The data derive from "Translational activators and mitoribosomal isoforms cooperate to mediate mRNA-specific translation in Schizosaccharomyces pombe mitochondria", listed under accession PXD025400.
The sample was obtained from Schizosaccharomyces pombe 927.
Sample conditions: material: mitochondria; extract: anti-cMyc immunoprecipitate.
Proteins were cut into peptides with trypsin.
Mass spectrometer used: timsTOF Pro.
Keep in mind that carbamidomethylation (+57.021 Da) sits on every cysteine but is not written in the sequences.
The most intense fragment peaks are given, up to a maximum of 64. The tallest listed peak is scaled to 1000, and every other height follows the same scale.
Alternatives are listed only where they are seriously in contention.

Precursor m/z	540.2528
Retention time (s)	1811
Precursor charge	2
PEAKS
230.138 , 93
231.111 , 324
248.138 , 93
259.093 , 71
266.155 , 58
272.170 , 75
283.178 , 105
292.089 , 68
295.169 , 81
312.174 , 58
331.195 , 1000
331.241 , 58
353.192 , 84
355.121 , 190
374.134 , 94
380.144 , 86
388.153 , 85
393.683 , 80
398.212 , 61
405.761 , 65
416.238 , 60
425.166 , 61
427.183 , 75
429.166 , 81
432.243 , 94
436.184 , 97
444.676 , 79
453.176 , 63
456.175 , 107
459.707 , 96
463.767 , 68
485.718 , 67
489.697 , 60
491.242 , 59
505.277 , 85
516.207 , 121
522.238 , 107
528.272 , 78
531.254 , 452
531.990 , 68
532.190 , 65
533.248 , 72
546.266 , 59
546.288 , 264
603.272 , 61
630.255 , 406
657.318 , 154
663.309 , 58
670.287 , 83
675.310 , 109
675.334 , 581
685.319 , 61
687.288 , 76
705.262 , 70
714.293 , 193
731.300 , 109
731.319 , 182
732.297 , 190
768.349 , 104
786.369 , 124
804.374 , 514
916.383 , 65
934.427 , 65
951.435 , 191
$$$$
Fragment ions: 331.195 [y3+ +PSK], 432.243 [y4+ +T], 546.288 [y5+ +N], 675.334 [y6+ +E], 804.374 [y7+ +E], 951.435 [y8+ +F], 528.272 [y5-H2O+], 657.318 [y6-H2O+], 786.369 [y7-H2O+], 393.683 [y7-H2O++], 934.427 [y8-NH3+], 388.153 [b3-NH3+], 516.207 [b4-H2O+], 630.255 [b5-H2O+], 731.300 [b6-H2O+], 732.297 [b6-NH3+], 916.383 [b8-NH3+], 248.138 [a2+], 531.254 [precursor-H2O++], 259.093 [internal EE]
Hits:
- QFEENTPSK: 99%
Modified residues: none
Molecular formula: C46H70N12O18
Mass error: -1.9 ppm
Backbone bonds with an ion: 6 of 8
Measured neutral mass: 1078.491 Da